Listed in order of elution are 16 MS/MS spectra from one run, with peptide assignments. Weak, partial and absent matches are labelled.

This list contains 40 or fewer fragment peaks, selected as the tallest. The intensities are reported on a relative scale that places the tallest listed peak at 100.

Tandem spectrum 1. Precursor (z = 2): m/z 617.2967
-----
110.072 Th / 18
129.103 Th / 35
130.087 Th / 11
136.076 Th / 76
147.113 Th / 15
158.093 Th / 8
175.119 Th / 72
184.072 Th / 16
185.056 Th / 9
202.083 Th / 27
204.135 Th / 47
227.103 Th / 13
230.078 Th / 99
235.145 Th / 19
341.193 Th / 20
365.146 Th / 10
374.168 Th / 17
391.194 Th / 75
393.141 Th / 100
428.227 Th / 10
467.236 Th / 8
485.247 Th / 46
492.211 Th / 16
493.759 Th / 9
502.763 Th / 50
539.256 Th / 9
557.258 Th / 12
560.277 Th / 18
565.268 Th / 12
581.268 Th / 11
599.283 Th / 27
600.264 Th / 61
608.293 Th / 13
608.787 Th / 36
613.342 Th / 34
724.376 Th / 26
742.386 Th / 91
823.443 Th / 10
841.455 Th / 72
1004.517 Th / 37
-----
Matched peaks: 147.113 [y1 +K] | 204.135 [y2 +G] | 341.193 [y3 +H] | 428.227 [y4 +S] | 485.247 [y5 +G] | 613.342 [y6 +K] | 742.386 [y7 +E] | 841.455 [y8 +V] | 1004.517 [y9 +Y] | 502.763 [y9^2] | 560.277 [y10^2 +D] | 230.078 [b2 +ND] | 393.141 [b3 +Y] | 492.211 [b4 +V] | 129.103 [y1-18] | 130.087 [y1-17] | 467.236 [y5-18] | 724.376 [y7-18] | 823.443 [y8-18] | 493.759 [y9-18^2] | 202.083 [a2] | 365.146 [a3] | 608.293 [parent-18^2] | 608.787 [parent-17^2] | 110.072 [imm. H] | 136.076 [imm. Y]
Match: NDYVEKGSHGK [99%]
Molecular formula: C52H80N16O19; Neutral mass: 1232.579 Da; Residues whose order the peaks leave open: none

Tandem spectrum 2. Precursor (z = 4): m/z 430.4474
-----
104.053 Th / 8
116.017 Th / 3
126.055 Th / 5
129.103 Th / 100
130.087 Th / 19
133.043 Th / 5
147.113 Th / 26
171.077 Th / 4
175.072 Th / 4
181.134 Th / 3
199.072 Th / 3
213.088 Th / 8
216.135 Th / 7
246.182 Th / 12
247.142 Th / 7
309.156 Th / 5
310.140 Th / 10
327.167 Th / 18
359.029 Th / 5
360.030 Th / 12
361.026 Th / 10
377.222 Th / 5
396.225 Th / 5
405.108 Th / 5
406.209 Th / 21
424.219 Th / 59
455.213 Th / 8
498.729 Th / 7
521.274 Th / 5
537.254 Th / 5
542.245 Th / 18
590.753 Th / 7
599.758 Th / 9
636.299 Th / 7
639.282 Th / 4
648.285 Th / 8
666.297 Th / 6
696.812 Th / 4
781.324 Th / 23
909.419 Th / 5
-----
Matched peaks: 147.113 [y1 +K] | 246.182 [y2 +V] | 377.222 [y3 +M] | 537.254 [y4 +C[Carbamidomethyl]] | 666.297 [y5 +E] | 781.324 [y6 +D] | 909.419 [y7 +K] | 455.213 [y7^2] | 498.729 [y8^2 +S] | 542.245 [y9^2 +S] | 599.758 [y10^2 +D] | 648.285 [y11^2 +P] | 696.812 [y12^2 +P] | 199.072 [b2 +ES[Dehydrated]] | 327.167 [b3 +K] | 424.219 [b4 +P] | 521.274 [b5 +P] | 636.299 [b6 +D] | 129.103 [y1-18] | 130.087 [y1-17] | 590.753 [y10-18^2] | 639.282 [y11-18^2] | 309.156 [b3-18] | 310.140 [b3-17] | 406.209 [b4-18] | 171.077 [a2] | 396.225 [a4] | 175.072 [internal-SS] | 213.088 [internal-PD] | 216.135 [internal-SK] | 405.108 [internal-DEC[Carbamidomethyl]] | 104.053 [imm. M] | 133.043 [imm. C(cam)]
Match: ES[Dehydrated]KPPDSSKDEC[Carbamidomethyl]MVK [50%] / E[Dehydrated]SKPPDSSKDEC[Carbamidomethyl]MVK [35%]
Neutral mass: 1717.760 Da

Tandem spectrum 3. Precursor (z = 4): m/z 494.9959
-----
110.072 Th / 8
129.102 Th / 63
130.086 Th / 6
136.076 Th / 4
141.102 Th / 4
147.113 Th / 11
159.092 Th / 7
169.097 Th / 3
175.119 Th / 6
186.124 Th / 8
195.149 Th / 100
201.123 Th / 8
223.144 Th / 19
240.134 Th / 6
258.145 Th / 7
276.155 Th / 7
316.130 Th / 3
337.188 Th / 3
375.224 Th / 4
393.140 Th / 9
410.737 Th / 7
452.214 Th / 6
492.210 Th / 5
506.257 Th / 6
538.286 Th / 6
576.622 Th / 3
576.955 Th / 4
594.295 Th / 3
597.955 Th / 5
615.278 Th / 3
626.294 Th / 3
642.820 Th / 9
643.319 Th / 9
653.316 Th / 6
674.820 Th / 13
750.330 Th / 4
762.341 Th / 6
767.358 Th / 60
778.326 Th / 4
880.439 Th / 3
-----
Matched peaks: 175.119 [y1 +R] | 506.257 [y4 +TTE] | 643.319 [y5 +H] | 626.294 [y9^2] | 674.820 [y10^2 +P] | 597.955 [y13^3 +WEK] | 186.124 [b2 +GK] | 594.295 [y9-64^2] | 642.820 [y10-64^2] | 169.097 [b2-17] | 110.072 [imm. H] | 159.092 [imm. W]
Match: GKWEKPFEM[Oxidation]K[Carbamidomethyl]HTTER [35%]
Neutral mass: 1975.954 Da

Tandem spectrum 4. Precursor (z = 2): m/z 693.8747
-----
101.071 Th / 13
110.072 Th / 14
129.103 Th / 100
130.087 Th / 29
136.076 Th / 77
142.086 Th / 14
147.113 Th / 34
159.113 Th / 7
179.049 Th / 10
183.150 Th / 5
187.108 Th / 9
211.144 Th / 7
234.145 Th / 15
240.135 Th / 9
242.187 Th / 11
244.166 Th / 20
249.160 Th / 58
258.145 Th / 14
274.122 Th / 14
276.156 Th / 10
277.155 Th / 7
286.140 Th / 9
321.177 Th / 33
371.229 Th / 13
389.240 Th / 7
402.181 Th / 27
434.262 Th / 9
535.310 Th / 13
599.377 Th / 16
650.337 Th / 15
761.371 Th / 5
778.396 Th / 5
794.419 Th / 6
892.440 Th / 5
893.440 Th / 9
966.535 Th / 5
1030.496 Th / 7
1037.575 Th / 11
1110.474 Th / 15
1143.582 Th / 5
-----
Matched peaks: 147.113 [y1 +K] | 244.166 [y2 +P] | 966.535 [y9] | 1037.575 [y10 +A] | 893.440 [b8] | 1030.496 [b9 +H] | 1143.582 [b10 +L] | 129.103 [y1-18] | 130.087 [y1-17] | 159.113 [a1] | 110.072 [imm. H] | 136.076 [imm. Y]
Match: K[Carboxymethyl]YASSANLHLPK [75%]
Neutral mass: 1385.735 Da

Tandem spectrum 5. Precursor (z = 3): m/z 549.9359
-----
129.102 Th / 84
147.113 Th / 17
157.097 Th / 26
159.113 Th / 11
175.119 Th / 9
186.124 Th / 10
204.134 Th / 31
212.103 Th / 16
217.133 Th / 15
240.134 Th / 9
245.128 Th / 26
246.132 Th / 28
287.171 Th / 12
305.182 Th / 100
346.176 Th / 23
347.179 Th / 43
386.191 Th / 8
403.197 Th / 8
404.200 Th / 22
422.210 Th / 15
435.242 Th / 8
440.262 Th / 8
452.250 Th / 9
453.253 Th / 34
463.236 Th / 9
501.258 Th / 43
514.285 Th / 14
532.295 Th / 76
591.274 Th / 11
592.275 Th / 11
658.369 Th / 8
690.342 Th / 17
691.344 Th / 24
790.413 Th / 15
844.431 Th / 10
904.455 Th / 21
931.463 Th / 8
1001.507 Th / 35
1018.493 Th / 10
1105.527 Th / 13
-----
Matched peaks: 147.113 [y1 +K] | 204.134 [y2 +G] | 440.262 [y4 +HV] | 658.369 [y6 +AF] | 844.431 [y8 +GE] | 931.463 [y9 +S] | 1018.493 [y10 +S] | 1105.527 [y11 +S] | 157.097 [b2 +GV] | 186.124 [y2-18] | 129.102 [a2]
Match: GVASVESSSGEAFHVGK [99%]
Molecular formula: C70H110N20O26; Neutral mass: 1646.786 Da; Residues whose order the peaks leave open: G1-V2, A3-E6, G10-E11, A12-F13, H14-V15

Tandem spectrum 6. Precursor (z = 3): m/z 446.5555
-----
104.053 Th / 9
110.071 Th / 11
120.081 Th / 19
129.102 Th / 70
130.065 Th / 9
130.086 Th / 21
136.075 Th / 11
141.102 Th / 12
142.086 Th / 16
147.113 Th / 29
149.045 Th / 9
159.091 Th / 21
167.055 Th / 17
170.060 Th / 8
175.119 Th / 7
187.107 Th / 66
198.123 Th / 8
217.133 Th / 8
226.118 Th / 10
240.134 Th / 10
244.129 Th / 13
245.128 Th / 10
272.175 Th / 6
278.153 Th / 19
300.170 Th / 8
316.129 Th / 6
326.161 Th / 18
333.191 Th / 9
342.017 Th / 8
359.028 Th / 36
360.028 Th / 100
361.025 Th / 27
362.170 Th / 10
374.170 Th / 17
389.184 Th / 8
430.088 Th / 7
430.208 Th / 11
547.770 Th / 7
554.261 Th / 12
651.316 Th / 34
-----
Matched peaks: 147.113 [y1 +K] | 278.153 [y2 +M] | 554.261 [y4 +FE] | 651.316 [y5 +P] | 326.161 [y5^2] | 547.770 [y8^2 +WEK] | 244.129 [b2 +GK[Carboxymethyl]] | 430.208 [b3 +W] | 129.102 [y1-18] | 130.086 [y1-17] | 389.184 [y3-18] | 226.118 [b2-18] | 374.170 [internal-PFE] | 104.053 [imm. M] | 120.081 [imm. F] | 159.091 [imm. W]
Match: GK[Carboxymethyl]WEKPFEMK [75%]
Neutral mass: 1336.645 Da

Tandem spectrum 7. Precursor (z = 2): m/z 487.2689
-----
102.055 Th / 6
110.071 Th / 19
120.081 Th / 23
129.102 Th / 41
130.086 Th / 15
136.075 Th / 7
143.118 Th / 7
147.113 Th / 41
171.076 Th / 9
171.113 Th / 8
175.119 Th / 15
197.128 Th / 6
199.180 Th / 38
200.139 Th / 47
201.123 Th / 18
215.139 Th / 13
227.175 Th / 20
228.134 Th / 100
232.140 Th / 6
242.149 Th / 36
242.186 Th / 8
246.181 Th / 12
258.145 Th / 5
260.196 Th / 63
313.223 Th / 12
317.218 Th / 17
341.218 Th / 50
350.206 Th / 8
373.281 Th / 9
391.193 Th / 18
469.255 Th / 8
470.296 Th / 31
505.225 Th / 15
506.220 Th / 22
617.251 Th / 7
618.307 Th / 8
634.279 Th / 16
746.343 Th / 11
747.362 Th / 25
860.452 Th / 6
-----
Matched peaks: 175.119 [y1 +R] | 391.193 [y3 +TD] | 506.220 [y4 +N[Deamidated]] | 634.279 [y5 +Q] | 747.362 [y6 +L] | 860.452 [y7 +L] | 227.175 [b2 +LL] | 617.251 [y5-17] | 199.180 [a2]
Match: LLLQN[Deamidated]TDR [99%]
Molecular formula: C41H72N12O15; Neutral mass: 972.523 Da; Residues whose order the peaks leave open: T6-D7

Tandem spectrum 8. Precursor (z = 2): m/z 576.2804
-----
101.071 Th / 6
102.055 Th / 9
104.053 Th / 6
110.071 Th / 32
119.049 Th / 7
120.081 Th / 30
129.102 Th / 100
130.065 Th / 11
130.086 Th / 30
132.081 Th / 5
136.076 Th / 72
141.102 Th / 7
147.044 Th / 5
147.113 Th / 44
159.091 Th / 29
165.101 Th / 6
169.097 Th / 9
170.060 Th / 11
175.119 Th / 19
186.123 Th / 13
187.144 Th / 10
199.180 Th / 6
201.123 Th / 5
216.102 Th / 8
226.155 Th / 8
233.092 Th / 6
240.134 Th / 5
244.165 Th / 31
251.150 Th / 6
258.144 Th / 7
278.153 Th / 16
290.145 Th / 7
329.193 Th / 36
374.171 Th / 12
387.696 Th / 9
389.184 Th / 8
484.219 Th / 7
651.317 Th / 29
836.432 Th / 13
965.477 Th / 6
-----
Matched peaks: 147.113 [y1 +K] | 278.153 [y2 +M] | 651.317 [y5 +PFE] | 836.432 [y6 +K[Carbamidomethyl]] | 965.477 [y7 +E] | 129.102 [y1-18] | 130.086 [y1-17] | 389.184 [y3-18] | 484.219 [b3-17] | 374.171 [internal-PFE] | 102.055 [imm. E] | 104.053 [imm. M] | 120.081 [imm. F] | 159.091 [imm. W]
Match: WEK[Carbamidomethyl]PFEMK [90%]
Molecular formula: C54H78N12O14S; Neutral mass: 1150.546 Da; Residues whose order the peaks leave open: P4-E6

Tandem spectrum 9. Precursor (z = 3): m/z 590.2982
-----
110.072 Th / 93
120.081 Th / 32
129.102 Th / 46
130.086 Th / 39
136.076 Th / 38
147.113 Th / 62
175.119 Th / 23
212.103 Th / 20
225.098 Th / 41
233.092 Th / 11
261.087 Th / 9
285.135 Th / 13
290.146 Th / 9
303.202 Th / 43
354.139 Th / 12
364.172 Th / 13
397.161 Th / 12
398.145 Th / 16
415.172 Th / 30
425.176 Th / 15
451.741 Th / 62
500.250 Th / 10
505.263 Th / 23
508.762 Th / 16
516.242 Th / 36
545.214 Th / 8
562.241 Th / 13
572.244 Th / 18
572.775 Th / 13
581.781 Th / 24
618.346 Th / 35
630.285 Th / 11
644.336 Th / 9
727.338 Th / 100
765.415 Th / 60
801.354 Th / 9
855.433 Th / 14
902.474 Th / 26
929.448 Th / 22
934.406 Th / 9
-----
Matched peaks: 175.119 [y1 +R] | 290.146 [y2 +D] | 516.242 [y4 +PE] | 630.285 [y5 +N] | 727.338 [y6 +P] | 364.172 [y6^2] | 929.448 [b8] | 110.072 [imm. H] | 120.081 [imm. F]
Match: KHSTVFDNLPNPEDR [90%]
Molecular formula: C76H117N23O26; Neutral mass: 1767.873 Da; Residues whose order the peaks leave open: K1-N8, P12-E13

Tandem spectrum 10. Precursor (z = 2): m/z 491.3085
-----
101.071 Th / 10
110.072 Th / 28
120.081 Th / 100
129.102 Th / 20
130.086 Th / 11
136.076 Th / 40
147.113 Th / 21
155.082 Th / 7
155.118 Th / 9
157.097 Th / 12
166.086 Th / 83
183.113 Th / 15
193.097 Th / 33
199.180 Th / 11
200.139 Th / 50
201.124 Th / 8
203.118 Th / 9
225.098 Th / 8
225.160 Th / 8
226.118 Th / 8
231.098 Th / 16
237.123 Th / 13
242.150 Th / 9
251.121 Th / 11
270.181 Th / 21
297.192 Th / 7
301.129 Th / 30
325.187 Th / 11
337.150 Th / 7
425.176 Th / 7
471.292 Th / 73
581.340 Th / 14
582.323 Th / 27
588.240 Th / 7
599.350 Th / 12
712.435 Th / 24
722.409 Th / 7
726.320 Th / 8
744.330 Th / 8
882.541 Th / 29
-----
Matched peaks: 147.113 [y1 +K] | 471.292 [y5] | 599.350 [y6 +Q] | 712.435 [y7 +I] | 882.541 [y9 +GL] | 157.097 [b2 +VG] | 270.181 [b3 +L] | 130.086 [y1-17] | 582.323 [y6-17] | 129.102 [a2] | 226.118 [internal-PGA] | 325.187 [internal-PGAV] | 101.071 [imm. Q]
Match: VGLIQPGAVK [99%]
Molecular formula: C45H80N12O12; Neutral mass: 980.602 Da; Residues whose order the peaks leave open: P6-V9

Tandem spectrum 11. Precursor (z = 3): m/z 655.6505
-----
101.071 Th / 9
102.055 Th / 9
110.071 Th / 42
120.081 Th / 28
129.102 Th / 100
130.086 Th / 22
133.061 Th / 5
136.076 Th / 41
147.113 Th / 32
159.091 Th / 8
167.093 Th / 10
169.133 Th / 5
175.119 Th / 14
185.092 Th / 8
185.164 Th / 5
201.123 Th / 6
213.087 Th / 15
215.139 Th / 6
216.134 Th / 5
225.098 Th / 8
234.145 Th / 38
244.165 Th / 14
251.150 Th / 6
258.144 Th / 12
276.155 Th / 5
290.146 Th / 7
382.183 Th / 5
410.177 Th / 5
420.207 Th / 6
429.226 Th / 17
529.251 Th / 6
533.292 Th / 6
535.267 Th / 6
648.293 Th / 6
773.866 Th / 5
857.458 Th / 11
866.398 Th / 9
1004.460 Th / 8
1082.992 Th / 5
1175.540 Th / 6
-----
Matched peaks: nothing assigned
Match: unknown
Neutral mass: 1963.930 Da

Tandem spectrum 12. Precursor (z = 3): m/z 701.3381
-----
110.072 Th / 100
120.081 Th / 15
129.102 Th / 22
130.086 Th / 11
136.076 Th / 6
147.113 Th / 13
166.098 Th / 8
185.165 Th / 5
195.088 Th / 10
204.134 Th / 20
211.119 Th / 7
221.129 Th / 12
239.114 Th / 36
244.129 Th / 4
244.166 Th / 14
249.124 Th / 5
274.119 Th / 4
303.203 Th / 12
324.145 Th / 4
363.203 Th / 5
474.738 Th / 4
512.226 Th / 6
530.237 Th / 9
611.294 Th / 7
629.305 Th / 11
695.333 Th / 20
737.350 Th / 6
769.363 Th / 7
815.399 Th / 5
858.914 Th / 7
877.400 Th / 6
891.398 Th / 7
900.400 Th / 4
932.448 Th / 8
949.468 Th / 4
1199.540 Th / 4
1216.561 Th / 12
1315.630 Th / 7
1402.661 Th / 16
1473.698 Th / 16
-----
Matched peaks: 147.113 [y1 +K] | 204.134 [y2 +G] | 303.203 [y3 +V] | 1216.561 [y12] | 1315.630 [y13 +V] | 1402.661 [y14 +S] | 1473.698 [y15 +A] | 737.350 [y15^2] | 815.399 [y17^2 +GV] | 858.914 [y18^2 +S] | 932.448 [y19^2 +F] | 239.114 [b2 +HT] | 530.237 [b5 +FSG] | 629.305 [b6 +V] | 900.400 [b18^2] | 129.102 [y1-18] | 130.086 [y1-17] | 1199.540 [y12-17] | 512.226 [b5-18] | 611.294 [b6-18] | 769.363 [b8-18] | 891.398 [b18-18^2] | 211.119 [a2] | 695.333 [parent-18^3] | 221.129 [internal-TF-28] | 244.129 [internal-SGV] | 249.124 [internal-TF] | 110.072 [imm. H] | 120.081 [imm. F]
Match: HTFSGVASVES[Dehydrated]SSGEAFHVGK [20%] / HTFSGVASVESS[Dehydrated]SGEAFHVGK [20%] / HTFSGVASVESSS[Dehydrated]GEAFHVGK [20%] / HTFSGVASVE[Dehydrated]SSSGEAFHVGK [15%]
Neutral mass: 2100.992 Da

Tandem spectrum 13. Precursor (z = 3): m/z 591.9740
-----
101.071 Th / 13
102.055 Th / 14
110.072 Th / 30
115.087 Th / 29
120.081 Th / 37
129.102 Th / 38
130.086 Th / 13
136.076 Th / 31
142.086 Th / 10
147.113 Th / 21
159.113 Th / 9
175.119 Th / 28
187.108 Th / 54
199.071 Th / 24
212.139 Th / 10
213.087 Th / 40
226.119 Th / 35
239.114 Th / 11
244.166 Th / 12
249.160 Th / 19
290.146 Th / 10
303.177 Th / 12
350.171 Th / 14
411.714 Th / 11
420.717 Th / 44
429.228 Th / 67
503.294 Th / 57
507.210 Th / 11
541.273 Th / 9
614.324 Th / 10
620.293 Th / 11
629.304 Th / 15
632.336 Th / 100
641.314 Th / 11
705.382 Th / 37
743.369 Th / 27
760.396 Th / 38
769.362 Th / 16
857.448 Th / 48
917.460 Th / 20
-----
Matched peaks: 175.119 [y1 +R] | 303.177 [y2 +Q] | 503.294 [y4 +SI] | 632.336 [y5 +E] | 760.396 [y6 +Q] | 857.448 [y7 +P] | 429.228 [y7^2] | 705.382 [b5] | 917.460 [b7 +PD] | 614.324 [y5-18] | 743.369 [y6-17] | 420.717 [y7-17^2] | 249.160 [a2] | 213.087 [internal-PD] | 226.119 [internal-PQ] | 350.171 [internal-YK[Carboxymethyl]] | 101.071 [imm. Q] | 102.055 [imm. E] | 136.076 [imm. Y]
Match: LYK[Carboxymethyl]ELPDPQESIQR [70%]
Neutral mass: 1772.900 Da

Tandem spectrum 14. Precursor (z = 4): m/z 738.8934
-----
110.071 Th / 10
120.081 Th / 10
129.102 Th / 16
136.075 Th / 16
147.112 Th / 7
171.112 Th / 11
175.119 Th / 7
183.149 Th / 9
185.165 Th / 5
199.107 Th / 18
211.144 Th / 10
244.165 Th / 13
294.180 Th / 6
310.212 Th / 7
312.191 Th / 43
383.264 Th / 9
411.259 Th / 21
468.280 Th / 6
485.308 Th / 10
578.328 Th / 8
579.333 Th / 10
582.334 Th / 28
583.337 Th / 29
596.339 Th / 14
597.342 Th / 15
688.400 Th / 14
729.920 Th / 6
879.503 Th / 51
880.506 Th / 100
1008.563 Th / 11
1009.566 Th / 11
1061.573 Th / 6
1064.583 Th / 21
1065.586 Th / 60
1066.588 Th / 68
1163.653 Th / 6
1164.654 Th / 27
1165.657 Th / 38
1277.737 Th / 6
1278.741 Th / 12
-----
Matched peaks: nothing assigned
Match: no reliable match
Neutral mass: 2951.544 Da

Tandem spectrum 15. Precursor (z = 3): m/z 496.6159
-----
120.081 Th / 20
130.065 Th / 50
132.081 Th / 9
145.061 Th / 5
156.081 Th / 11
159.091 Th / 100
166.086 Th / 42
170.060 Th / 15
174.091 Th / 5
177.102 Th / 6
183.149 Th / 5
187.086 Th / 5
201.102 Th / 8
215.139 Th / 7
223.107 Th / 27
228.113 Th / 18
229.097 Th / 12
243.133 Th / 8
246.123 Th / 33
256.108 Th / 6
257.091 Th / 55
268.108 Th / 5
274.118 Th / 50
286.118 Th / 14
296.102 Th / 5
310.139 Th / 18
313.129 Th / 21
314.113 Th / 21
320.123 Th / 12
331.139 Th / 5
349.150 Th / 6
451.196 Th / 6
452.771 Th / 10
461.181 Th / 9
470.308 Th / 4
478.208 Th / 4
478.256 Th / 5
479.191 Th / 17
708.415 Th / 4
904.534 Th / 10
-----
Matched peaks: 470.308 [y4] | 708.415 [y6 +TH] | 904.534 [y8 +PV] | 452.771 [y8^2] | 243.133 [b2 +LE] | 215.139 [a2]
Match: LEMPLPVTHPVVR [45%]
Neutral mass: 1486.826 Da

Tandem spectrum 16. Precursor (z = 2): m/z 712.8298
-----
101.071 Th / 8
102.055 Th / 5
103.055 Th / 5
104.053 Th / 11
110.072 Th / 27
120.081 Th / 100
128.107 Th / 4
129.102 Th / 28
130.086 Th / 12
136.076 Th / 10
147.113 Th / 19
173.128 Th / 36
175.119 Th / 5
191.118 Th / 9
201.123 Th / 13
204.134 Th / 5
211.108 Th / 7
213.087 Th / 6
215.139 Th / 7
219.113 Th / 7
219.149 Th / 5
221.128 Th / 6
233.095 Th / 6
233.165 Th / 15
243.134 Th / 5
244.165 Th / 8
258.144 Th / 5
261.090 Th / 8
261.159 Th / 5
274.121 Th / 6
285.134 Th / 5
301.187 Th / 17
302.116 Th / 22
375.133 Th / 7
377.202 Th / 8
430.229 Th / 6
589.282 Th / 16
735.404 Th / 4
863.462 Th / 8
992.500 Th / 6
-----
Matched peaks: 147.113 [y1 +K] | 735.404 [y7] | 863.462 [y9 +GA] | 992.500 [y10 +E] | 302.116 [b2 +[Formyl]-C[Carbamidomethyl]L] | 129.102 [y1-18] | 130.086 [y1-17] | 274.121 [a2] | 102.055 [imm. E] | 104.053 [imm. M] | 120.081 [imm. F]
Match: [Formyl]-C[Carbamidomethyl]LMEGAGDVAFVK [35%]
Neutral mass: 1423.645 Da

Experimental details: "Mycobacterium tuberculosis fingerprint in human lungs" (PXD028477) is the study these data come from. The study covers Homo sapiens and Mycobacterium tuberculosis H37Rv. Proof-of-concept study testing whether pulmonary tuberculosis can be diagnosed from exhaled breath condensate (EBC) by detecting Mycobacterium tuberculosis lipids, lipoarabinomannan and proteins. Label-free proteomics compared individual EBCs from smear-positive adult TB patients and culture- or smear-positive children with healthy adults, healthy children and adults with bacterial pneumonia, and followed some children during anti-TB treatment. Recorded for this sample: material: exhaled breath condensate; extract: total protein, trypsin digest. The protease here was trypsin. Measurements were performed with Q Exactive HF-X as the instrument.